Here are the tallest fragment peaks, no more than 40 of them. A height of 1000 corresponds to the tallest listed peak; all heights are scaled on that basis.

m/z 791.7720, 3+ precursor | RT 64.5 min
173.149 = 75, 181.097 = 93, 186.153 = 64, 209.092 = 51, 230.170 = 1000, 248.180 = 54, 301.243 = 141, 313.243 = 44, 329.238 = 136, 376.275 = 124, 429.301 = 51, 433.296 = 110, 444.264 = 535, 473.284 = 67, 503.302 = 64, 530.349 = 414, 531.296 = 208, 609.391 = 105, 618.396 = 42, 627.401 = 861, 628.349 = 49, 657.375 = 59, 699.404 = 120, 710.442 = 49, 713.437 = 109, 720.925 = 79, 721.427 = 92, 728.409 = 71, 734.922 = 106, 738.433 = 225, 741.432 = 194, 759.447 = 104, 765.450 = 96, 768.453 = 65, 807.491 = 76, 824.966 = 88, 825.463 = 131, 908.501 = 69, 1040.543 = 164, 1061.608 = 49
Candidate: [TMT6plex]-VDSPLPSDK[TMT6plex]APT[Phospho]PPGK[TMT6plex], near certain, 99%
Mods: a TMT 6/10/11-plex tag on the N-terminus, a TMT 6/10/11-plex tag on K9, phosphorylation on T12 and a TMT 6/10/11-plex tag on K16; Formula: C95[13C]12H177N21[15N]3O33P; Intensity explained: 80%; Bond coverage: 12 of 15; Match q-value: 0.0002; From protein: Transmembrane protein 115 (TMEM115, Q12893); Location: 318-333; Taxon: Homo sapiens; Neutral mass: 2372.294 Da
Peaks accounted for:
230.170: intact tag
627.401: y(4)+
444.264: b(2)+
530.349: y(3)+
531.296: b(3)+
741.432: b(5)+
1040.543: b(8)+
301.243: a(1)+
329.238: b(1)+
825.463: int(PSDK[TMT6plex]AP)
376.275: y(1)+
699.404: b(9)++
433.296: y(2)+
713.437: a(5)+
734.922: b(10)++
609.391: y(4)-H2O+
824.966: b(12)-H3PO4++
807.491: y(6)-H3PO4+
728.409: int(PSDK[TMT6plex]A)
503.302: a(3)+
657.375: int(PSDK[TMT6plex])
429.301: int(K[TMT6plex]A)
710.442: y(5)-H3PO4+
628.349: b(4)+
618.396: y(8)-H3PO4++

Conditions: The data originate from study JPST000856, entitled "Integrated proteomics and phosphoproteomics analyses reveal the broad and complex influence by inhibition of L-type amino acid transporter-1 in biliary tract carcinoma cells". The sample was taken from Homo sapiens. The sample: strain: HuCCT1; material: biliary tract cancer cells; extract: IMAC phosphopeptide enrichment. The digesting enzyme was trypsin. The instrument was Q Exactive.